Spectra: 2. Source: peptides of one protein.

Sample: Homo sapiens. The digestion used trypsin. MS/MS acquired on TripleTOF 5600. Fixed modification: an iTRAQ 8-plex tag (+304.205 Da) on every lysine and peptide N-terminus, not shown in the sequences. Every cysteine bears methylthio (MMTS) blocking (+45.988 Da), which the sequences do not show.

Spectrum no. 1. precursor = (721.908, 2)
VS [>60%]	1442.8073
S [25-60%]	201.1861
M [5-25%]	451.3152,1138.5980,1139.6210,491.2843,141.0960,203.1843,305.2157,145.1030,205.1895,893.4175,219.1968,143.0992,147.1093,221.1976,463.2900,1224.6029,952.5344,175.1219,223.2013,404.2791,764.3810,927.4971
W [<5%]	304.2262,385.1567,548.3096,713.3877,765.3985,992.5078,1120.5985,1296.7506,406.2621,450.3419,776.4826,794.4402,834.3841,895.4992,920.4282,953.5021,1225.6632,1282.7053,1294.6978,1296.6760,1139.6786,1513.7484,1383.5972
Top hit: WGTDEVK (confidence 95%)
Peak assignments: precursor 1442.8073 | y1 451.3152 | b1 491.2843 | b5 893.4175 | a1 463.2900 | y6 952.5344 | b4 764.3810 | b2 548.3096 | precursor-NH3^2 713.3877 | b6 992.5078 | y4 794.4402 | y5 895.4992

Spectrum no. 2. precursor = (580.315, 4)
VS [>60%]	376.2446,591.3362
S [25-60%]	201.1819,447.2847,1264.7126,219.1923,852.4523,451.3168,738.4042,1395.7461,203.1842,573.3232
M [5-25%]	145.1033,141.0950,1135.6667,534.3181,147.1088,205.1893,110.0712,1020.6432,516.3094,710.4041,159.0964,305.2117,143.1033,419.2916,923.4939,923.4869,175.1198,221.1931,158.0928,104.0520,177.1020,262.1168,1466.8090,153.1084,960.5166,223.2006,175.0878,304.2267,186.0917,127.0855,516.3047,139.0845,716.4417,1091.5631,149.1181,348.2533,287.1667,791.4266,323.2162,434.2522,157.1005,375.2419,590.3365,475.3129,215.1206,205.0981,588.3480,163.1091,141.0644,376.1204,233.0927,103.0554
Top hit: AASGFNAMEDAQTLRK (confidence 99%)
Peak assignments: b1 376.2446 | b4 591.3362 | b2 447.2847 | y8 1264.7126 | b6 852.4523 | y1 451.3168 | b5 738.4042 | y9 1395.7461 | b4-H2O 573.3232 | y7 1135.6667 | b3 534.3181 | y6 1020.6432 | b3-H2O 516.3094 | whole tag 305.2117 | a2 419.2916 | b7 923.4869 | imm(M) 104.0520 | int. GF-CO 177.1020 | int. FN 262.1168 | y10 1466.8090 | a1 348.2533 | y5^2 475.3129 | int. GF 205.0981

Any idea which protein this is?
Annexin A4 (ANXA4, P09525).

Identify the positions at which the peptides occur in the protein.
AASGFNAMEDAQTLRK (10-25), WGTDEVK (186-192).

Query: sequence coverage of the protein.
23 of 319 residues; coverage 7%.